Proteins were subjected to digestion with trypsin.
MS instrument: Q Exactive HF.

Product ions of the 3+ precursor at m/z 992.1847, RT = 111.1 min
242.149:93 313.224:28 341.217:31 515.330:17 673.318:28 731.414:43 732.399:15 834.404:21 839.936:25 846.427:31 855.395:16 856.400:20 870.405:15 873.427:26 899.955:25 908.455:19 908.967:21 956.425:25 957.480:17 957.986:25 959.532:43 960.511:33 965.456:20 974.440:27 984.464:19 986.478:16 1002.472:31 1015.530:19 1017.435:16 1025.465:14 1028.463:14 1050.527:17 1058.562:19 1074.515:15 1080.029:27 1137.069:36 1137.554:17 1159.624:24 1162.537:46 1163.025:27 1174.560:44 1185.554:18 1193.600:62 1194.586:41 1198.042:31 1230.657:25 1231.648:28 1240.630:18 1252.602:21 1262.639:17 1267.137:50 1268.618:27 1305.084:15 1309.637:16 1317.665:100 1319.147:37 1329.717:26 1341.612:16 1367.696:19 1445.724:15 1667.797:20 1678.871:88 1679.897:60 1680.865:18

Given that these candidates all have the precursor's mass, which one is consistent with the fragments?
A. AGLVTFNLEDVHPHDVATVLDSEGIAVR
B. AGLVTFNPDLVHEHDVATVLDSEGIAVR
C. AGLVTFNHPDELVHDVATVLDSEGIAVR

It is A, AGLVTFNLEDVHPHDVATVLDSEGIAVR.

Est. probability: 0.99
Identified fragments: {"y24²⁺": 1317.665, "b3": 242.149, "y16": 1678.871, "y22²⁺": 1193.600, "y23²⁺": 1267.137, "y9": 959.532, "y7": 731.414, "b4": 341.217, "y8": 846.427, "a4": 313.224, "y20²⁺": 1080.029, "y13": 1329.717, "b17-NH3²⁺": 899.955, "y12": 1230.657, "y16²⁺": 839.936, "y11": 1159.624, "b17²⁺": 908.455, "y19²⁺": 1015.530, "y5": 515.330}